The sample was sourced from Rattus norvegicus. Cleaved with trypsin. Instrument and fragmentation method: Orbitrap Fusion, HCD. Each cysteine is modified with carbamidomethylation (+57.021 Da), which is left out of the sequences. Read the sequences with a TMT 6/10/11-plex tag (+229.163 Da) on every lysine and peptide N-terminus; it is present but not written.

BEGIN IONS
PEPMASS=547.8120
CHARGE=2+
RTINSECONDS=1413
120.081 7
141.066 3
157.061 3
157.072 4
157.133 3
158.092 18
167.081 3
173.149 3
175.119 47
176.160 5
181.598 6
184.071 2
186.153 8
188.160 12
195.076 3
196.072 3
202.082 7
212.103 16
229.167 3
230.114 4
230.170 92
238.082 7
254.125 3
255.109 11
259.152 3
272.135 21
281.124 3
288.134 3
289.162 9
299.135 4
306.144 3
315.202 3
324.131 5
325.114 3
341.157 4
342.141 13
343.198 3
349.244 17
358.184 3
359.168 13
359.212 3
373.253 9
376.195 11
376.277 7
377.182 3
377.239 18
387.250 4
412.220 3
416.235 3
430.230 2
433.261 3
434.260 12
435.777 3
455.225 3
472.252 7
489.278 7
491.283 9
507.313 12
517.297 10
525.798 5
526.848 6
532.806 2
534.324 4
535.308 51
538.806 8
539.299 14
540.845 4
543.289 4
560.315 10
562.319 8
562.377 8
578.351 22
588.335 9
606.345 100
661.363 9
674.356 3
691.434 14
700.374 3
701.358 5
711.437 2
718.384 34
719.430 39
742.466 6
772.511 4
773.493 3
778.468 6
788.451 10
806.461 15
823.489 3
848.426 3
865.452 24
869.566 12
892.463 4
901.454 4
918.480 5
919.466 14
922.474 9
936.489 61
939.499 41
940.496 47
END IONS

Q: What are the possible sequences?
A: FGTALSNR - 99%

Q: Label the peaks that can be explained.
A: 120.081 -> imm. F, 158.092 -> y(1)-NH3, 175.119 -> y(1), 184.071 -> internal SN-H2O, 202.082 -> internal SN, 212.103 -> internal GTA-H2O, 230.114 -> internal GTA, 230.170 -> whole tag, 272.135 -> y(2)-NH3, 289.162 -> y(2), 343.198 -> internal GTAL, 349.244 -> a(1), 358.184 -> y(3)-H2O, 359.168 -> y(3)-NH3, 376.195 -> y(3), 377.239 -> b(1), 434.260 -> b(2), 472.252 -> y(4)-NH3, 489.278 -> y(4), 507.313 -> a(3), 517.297 -> b(3)-H2O, 535.308 -> b(3), 538.806 -> parent-H2O 2+, 539.299 -> parent-NH3 2+, 543.289 -> y(5)-NH3, 560.315 -> y(5), 578.351 -> a(4), 588.335 -> b(4)-H2O, 606.345 -> b(4), 661.363 -> y(6), 691.434 -> a(5), 700.374 -> y(7)-H2O, 701.358 -> y(7)-NH3, 718.384 -> y(7), 719.430 -> b(5), 778.468 -> a(6), 788.451 -> b(6)-H2O, 806.461 -> b(6)
Probably mixed in: EGKPPISVK, 3+, precursor 548.02. Ions: 376.277 -> y(1), 416.235 -> b(2), 562.377 -> y(3), 772.511 -> y(5), 773.493 -> b(3), 869.566 -> y(6)